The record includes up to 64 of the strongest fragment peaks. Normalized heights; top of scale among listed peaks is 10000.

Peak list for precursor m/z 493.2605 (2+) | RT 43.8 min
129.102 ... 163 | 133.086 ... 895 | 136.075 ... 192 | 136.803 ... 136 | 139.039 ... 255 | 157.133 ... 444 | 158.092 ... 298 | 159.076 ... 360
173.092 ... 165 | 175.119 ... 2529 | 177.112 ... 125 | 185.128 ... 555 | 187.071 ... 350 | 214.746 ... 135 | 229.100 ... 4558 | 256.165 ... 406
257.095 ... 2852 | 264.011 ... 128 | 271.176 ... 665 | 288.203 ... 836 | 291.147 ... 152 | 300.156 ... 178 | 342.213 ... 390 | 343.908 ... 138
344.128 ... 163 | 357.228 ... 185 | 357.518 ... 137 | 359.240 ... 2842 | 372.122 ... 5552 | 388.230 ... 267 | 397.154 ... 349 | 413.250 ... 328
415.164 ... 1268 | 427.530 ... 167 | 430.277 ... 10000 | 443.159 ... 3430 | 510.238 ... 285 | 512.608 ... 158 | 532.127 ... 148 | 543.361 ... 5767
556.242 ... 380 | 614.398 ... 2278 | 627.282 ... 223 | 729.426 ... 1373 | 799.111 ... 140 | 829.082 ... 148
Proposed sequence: (pyro)-QLEMAAALR - 98%
Mods: cyclisation to pyroglutamate on the N-terminus | Calculated mass: 984.5063 Da | Precursor mass error: +0.2 ppm | Share of listed intensity explained: 36% | Backbone bonds with an ion: 4 of 8 | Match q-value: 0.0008 | Precursor neutral mass: 984.506 Da
What each peak is: y1-NH3 at 158.09; y1 at 175.12; internal-AAL at 256.17; y2-NH3 at 271.18; y2 at 288.20; y3-NH3 at 342.21; y3 at 359.24; y4-NH3 at 413.25; y4 at 430.28; b5 at 556.24; b6 at 627.28

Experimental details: Protease for the digest: trypsin. Acquisition was done on Orbitrap Fusion.